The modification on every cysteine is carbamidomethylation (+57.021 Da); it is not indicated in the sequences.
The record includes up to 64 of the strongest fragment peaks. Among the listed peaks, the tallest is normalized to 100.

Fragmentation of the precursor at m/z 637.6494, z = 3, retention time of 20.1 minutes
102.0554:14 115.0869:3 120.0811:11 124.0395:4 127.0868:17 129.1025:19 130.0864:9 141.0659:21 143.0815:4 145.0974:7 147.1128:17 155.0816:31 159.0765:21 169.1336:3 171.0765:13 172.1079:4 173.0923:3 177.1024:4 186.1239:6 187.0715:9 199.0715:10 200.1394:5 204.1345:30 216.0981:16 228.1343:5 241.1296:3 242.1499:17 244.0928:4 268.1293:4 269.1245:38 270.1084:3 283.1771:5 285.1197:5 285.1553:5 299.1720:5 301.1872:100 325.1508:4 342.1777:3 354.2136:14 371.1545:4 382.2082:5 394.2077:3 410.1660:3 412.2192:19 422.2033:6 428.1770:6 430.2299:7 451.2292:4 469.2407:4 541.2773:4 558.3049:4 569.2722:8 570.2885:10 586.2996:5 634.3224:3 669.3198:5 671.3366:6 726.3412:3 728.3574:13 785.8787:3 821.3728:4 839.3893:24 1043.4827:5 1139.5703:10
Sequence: GEPGNIGFP[Oxidation]GP[Oxidation]KGPTGDPGK
Chance of being right: 35%
Neutral mass: 1909.926 Da
Ions assigned: 102.06 imm E; 120.08 imm F; 129.10 y1-18; 130.09 y1-17; 147.11 y1; 159.08 a2; 186.12 y2-18; 187.07 b2; 204.13 y2; 269.12 int PGN; 270.11 int GDP; 283.18 y3-18; 285.16 int GNI; 299.17 int GP[Oxidation]K; 301.19 y3; 342.18 int GNIG; 371.15 int PTGD; 382.21 int PGNI; 412.22 int P[Oxidation]GP[Oxidation]K; 469.24 int P[Oxidation]GP[Oxidation]KG; 570.29 y12^2; 586.30 int PGNIGF; 671.34 y7; 728.36 y8; 1139.57 y12

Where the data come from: Sampled organism(s): Homo sapiens. The sample: material: Achilles tendon; extract: fascicle (laser capture). Digest: trypsin. Mass spectrometer: Q Exactive.